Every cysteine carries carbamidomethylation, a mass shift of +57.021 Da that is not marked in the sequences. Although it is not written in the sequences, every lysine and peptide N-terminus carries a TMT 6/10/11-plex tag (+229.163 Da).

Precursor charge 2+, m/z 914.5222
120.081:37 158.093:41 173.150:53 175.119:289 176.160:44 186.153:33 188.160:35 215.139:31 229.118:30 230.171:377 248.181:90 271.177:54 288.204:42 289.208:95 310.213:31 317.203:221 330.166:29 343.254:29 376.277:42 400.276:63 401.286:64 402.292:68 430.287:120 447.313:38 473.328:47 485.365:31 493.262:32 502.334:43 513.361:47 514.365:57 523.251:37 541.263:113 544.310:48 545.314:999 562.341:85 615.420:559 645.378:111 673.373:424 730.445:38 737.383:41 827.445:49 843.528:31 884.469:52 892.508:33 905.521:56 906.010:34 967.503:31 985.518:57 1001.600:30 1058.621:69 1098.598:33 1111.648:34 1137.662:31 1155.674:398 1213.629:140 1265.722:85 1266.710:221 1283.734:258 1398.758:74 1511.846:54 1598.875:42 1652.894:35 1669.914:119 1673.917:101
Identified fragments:
| m/z | ion |
|---|---|
| 175.119 | y1 |
| 288.204 | y2 |
| 401.286 | y3 |
| 502.334 | y4 |
| 615.420 | y5 |
| 730.445 | y6 |
| 843.528 | y7 |
| 1001.600 | y9 |
| 1058.621 | y10 |
| 1155.674 | y11 |
| 1283.734 | y12 |
| 1398.758 | y13 |
| 1511.846 | y14 |
| 317.203 | b1 |
| 430.287 | b2 |
| 545.314 | b3 |
| 673.373 | b4 |
| 827.445 | b6 |
| 884.469 | b7 |
| 985.518 | b8 |
| 1098.598 | b9 |
| 1213.629 | b10 |
| 158.093 | y1-17 |
| 271.177 | y2-17 |
| 1137.662 | y11-18 |
| 1265.722 | y12-18 |
| 1266.710 | y12-17 |
| 967.503 | b8-18 |
| 289.208 | a1 |
| 402.292 | a2 |
| 645.378 | a4 |
| 905.521 | precursor-18^2 |
| 906.010 | precursor-17^2 |
| 215.139 | internal TL |
| 229.118 | internal LD |
| 330.166 | internal TLD |
| 541.263 | internal PGGTLD |
| 230.171 | whole tag |
Assignment: SLDQPGGTLDLTLIR (very strong, 99%)
Bond coverage: 14 of 14
Source protein: Transcription intermediary factor 1-beta (TRIM28, Q13263)
Residues: 730-744
Neutral mass: 1827.030 Da
Cleavage: one end was not made by the enzyme
Order not shown by the fragments: none

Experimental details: The analysed material came from Homo sapiens. Recorded for this sample: material: lung tissue; clinical group: never-smoker lung adenocarcinoma without EGFR or ALK alteration; extract: tryptic peptides, high-pH reversed-phase fraction, global proteome; fraction: 19. Enzyme used for proteolysis: trypsin. Recorded with HCD fragmentation (instrument: Q Exactive).